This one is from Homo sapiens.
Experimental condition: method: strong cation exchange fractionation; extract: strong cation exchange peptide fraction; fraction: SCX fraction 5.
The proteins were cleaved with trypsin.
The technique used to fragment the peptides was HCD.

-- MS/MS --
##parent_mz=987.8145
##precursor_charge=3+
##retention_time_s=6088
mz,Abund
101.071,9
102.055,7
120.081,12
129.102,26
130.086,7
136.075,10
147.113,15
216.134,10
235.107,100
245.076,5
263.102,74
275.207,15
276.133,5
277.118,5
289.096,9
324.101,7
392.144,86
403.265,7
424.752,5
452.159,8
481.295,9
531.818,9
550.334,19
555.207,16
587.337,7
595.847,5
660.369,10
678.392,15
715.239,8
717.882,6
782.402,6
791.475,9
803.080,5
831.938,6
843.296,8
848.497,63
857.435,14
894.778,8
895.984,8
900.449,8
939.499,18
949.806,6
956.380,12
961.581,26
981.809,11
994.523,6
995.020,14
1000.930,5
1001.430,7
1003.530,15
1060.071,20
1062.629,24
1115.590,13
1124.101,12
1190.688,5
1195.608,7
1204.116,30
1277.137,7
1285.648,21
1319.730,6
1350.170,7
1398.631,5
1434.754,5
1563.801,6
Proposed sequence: DFEYC[Carbamidomethyl]QLQSKVEDEQTLGLQFQKK [99%]
Modified residues: carbamidomethylation on C5 | Elemental formula: C130H201N33O44S | Precursor mass error: -0.3 ppm | Matched intensity: 98% | Bond coverage: 22 of 23 | Species: Homo sapiens | Measured neutral mass: 2960.422 Da | Residues whose order the peaks leave open: D1-F2
Fragment matches: 101.071 -> imm(Q); 102.055 -> imm(E); 120.081 -> imm(F); 129.102 -> y1-H2O; 130.086 -> y1-NH3; 136.075 -> imm(Y); 147.113 -> y1; 216.134 -> internal SK; 235.107 -> a2; 245.076 -> internal ED; 263.102 -> b2; 275.207 -> y2; 276.133 -> internal QF; 277.118 -> internal FE; 289.096 -> internal C[Carbamidomethyl]Q; 324.101 -> internal YC[Carbamidomethyl]; 392.144 -> b3; 403.265 -> y3; 424.752 -> y7^2; 452.159 -> internal YC[Carbamidomethyl]Q; 481.295 -> y8^2; 531.818 -> y9^2; 550.334 -> y4; 555.207 -> b4; 587.337 -> y10-NH3^2; 595.847 -> y10^2; 660.369 -> y11^2; 678.392 -> y5; 715.239 -> b5; 717.882 -> y12^2; 782.402 -> y13^2; 791.475 -> y6; 831.938 -> y14^2; 843.296 -> b6; 848.497 -> y7; 857.435 -> y21^3; 895.984 -> y15^2; 900.449 -> y22^3; 939.499 -> y16^2; 956.380 -> b7; 961.581 -> y8; 981.809 -> p-H2O^3; 994.523 -> y17-H2O^2; 995.020 -> y17-NH3^2; 1000.930 -> b16^2; 1001.430 -> b16^2+i; 1003.530 -> y17^2; 1060.071 -> y18^2; 1062.629 -> y9; 1115.590 -> y19-NH3^2; 1124.101 -> y19^2; 1190.688 -> y10; 1195.608 -> y20-NH3^2; 1204.116 -> y20^2; 1277.137 -> y21-NH3^2; 1285.648 -> y21^2; 1319.730 -> y11; 1350.170 -> y22^2; 1398.631 -> b11; 1434.754 -> y12; 1563.801 -> y13